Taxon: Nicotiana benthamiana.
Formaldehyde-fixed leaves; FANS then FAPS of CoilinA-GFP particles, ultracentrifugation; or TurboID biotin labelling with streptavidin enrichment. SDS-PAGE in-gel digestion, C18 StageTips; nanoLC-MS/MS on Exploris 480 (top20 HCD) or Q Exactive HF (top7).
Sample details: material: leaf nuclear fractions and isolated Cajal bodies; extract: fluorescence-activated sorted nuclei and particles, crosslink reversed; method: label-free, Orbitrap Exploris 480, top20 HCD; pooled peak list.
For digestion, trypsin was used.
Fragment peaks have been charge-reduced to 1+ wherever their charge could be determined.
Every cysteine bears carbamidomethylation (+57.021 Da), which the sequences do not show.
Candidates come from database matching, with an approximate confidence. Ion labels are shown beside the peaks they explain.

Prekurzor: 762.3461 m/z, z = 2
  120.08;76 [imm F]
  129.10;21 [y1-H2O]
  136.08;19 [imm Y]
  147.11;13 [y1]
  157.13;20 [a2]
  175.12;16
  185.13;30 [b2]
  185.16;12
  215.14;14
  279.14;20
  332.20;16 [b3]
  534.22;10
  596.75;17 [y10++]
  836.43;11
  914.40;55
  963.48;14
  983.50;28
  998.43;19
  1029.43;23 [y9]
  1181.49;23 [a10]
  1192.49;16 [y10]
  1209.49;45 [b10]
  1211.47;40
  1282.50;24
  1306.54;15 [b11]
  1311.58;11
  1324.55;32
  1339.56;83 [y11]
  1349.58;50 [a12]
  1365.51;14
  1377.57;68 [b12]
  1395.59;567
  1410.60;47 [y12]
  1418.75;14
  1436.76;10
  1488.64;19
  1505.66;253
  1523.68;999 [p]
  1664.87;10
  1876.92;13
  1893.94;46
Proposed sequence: LAFYDYIGNNPAK plus a calcium ion in place of two protons (+37.947 Da), site not determined
Est. probability: 0.90
Precursor neutral mass: 1522.678 Da